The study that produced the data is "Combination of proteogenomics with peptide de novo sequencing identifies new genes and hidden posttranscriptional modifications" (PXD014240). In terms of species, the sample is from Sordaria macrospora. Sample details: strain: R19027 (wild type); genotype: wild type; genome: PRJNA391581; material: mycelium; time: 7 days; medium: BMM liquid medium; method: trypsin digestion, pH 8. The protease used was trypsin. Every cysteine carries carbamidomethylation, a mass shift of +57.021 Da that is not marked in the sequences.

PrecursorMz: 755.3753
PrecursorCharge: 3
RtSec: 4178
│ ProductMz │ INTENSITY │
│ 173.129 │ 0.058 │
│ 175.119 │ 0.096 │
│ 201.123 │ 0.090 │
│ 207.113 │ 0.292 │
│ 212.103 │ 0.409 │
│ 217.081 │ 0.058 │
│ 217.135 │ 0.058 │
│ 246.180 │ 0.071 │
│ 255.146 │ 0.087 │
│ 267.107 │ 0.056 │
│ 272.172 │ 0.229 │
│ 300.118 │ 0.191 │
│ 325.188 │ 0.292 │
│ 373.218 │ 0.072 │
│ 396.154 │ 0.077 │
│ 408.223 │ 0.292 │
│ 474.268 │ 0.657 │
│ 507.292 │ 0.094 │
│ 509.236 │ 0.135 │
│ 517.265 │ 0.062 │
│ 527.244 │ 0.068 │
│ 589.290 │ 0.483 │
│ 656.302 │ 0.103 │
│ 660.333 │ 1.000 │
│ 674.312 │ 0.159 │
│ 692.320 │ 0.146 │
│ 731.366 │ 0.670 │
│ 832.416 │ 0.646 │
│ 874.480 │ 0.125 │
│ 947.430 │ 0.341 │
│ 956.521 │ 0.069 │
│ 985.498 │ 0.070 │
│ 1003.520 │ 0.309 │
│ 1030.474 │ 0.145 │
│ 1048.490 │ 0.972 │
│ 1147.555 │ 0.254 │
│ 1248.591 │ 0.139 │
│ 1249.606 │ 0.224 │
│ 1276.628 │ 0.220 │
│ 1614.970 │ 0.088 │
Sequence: GGSTELFPNITVTDTAADTTPR, secure, 99%
Modified residues: none; Elemental formula: C96H154N26O37; Theoretical neutral mass: 2263.0968 Da; Precursor mass error: +3.2 ppm; Matched intensity: 74%; Cleavages seen: 13 of 21; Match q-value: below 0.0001; Source protein: VASt domain-containing protein (SMACR_07066, A0A8S8ZG04); Residues: 251-272; Order taken from the database: G1-F7, P8-I10
Ions assigned: internal TV-CO = 173.13; y1 = 175.12; internal TV = 201.12; internal PN = 212.10; internal TD = 217.08; y2-NH3 = 255.15; y2 = 272.17; internal PNI = 325.19; y3 = 373.22; y4 = 474.27; b6-H2O = 527.24; y5 = 589.29; y6 = 660.33; b7-H2O = 674.31; b7 = 692.32; y7 = 731.37; y8 = 832.42; y9 = 947.43; y10-H2O = 1030.47; y10 = 1048.49; y11 = 1147.56; y12 = 1248.59